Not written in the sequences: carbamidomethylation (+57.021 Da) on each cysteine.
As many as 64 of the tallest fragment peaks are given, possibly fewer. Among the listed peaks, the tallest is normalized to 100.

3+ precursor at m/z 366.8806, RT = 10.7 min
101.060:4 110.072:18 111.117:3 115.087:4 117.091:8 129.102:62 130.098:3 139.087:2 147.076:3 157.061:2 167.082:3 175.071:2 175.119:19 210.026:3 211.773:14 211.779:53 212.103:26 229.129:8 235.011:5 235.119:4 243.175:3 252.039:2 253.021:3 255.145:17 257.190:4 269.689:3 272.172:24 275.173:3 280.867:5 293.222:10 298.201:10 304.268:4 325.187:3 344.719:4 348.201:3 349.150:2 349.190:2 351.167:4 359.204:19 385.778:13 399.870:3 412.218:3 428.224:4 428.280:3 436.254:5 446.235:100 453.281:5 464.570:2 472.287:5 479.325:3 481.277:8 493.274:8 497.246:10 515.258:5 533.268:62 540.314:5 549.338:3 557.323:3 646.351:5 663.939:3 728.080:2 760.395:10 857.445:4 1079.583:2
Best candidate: IKPNLSSSPR
Chance of being right: 99%
PTMs: none
Molecular formula: C47H83N15O15
Calculated monoisotopic mass: 1097.6193 Da
Share of listed intensity explained: 51%
Precursor neutral mass: 1097.620 Da
Stretches of unproven order: none
Fragment assignments: y4 = 446.235, y5 = 533.268, internal PN = 212.103, y2 = 272.172, y3 = 359.204, y1 = 175.119, y2-NH3 = 255.145, y7 = 760.395, y9++ = 493.274, b4-NH3 = 436.254, b4 = 453.281, y5-H2O = 515.258, y6 = 646.351, y8 = 857.445, y4-H2O = 428.224, b5-NH3++ = 275.173, internal PNLS = 412.218, internal PNL = 325.187, internal SS-CO = 147.076, b5-NH3 = 549.338, internal SS = 175.071, internal SS-H2O = 157.061

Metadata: Sample: Homo sapiens. Recorded for this sample: strain: U2OS; material: cells; extract: SUMO-modified peptides enriched; method: Q Exactive HF, fractionated; fraction: fraction 6. Fragmentation | HCD.